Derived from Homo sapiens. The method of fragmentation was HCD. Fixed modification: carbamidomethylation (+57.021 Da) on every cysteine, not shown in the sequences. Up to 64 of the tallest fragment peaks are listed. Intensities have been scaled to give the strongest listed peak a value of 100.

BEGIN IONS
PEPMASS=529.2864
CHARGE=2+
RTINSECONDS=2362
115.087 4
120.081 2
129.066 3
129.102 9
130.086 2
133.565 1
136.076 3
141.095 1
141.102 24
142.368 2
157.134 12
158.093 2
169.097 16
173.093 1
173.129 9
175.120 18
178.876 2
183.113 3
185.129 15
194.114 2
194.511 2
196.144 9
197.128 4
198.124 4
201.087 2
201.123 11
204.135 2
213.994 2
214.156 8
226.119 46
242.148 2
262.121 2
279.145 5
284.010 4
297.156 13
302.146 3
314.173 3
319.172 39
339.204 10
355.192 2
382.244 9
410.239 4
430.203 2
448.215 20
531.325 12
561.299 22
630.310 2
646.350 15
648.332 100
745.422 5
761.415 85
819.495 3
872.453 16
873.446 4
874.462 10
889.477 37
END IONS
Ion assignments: 141.102 a2; 158.093 y1-17; 169.097 b2; 173.129 internal IS-28; 175.120 y1; 183.113 internal IS-18; 198.124 internal PQ-28; 201.123 internal IS; 214.156 internal QI-28; 226.119 internal PQ; 242.148 internal QI; 279.145 b3-18; 297.156 b3; 302.146 y3-17; 319.172 y3; 339.204 internal PQI; 382.244 a4; 410.239 b4; 430.203 y4-18; 448.215 y4; 561.299 y5; 648.332 y6; 761.415 y7; 872.453 y8-17; 889.477 y8
Putative peptide: APQISLEGSR (very high)
Calculated monoisotopic mass: 1056.5564 Da
Mass error: +1.8 ppm
Intensity explained: 78%
Source protein: Granule associated Rac and RHOG effector protein 1 (GARRE1, O15063)
Protein positions: 436-445
Observed mass: 1056.558 Da